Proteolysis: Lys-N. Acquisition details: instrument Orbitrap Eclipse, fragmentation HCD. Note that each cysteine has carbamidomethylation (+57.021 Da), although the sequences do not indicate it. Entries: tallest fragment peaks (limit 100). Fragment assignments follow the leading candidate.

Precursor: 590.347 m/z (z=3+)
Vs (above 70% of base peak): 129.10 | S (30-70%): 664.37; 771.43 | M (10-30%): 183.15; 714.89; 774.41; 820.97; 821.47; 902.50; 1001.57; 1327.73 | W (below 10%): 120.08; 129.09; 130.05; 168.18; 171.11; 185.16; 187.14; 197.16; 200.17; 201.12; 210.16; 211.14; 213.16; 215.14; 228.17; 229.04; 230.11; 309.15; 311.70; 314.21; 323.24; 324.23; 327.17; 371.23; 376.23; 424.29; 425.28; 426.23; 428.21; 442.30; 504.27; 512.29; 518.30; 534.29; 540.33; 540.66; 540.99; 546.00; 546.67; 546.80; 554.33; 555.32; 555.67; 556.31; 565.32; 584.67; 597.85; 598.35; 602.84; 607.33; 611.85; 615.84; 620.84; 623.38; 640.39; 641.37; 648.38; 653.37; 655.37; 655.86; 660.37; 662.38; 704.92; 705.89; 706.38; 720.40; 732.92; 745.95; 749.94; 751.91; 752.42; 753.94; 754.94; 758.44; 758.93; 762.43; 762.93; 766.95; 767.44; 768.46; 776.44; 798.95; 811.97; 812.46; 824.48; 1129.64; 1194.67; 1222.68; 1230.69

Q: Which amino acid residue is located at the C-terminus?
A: S (serine).

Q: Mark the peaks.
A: y5 504.27, y6 660.37, y7 774.41, y8 902.50, y9 1001.57, y10 1129.64, y10++ 565.32, y11 1230.69, y11++ 615.84, y12 1327.73, y12++ 664.37, y13++ 714.89, y14++ 771.43, y15++ 820.97, b2 228.17, b4 442.30, b7 768.46, y2-H2O 201.12, y10-H2O++ 556.31, y11-NH3++ 607.33, y12-H2O++ 655.37, y13-H2O++ 705.89, y13-NH3++ 706.38, y14-H2O++ 762.43, y14-NH3++ 762.93, y15-H2O++ 811.97, y15-NH3++ 812.46, b2-H2O 210.16, b2-NH3 211.14, b3-H2O 323.24, b3-NH3 324.23, b4-H2O 424.29, b6-H2O++ 311.70, b14-H2O++ 766.95, b14-NH3++ 767.44, a2 200.17, p-NH3+++ 584.67, int VL-CO 185.16, int LT-CO 187.14, int VL 213.16, int LT 215.14, int TQ 230.11, int PTQ-H2O 309.15, int VLT 314.21, int PTQ 327.17, int PTQV 426.23, int TPTQ 428.21, y12-H2O++ isotope 655.86, y15++ isotope 821.47

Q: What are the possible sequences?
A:
#1 KVLTPTQVKNRPTSIS [confident]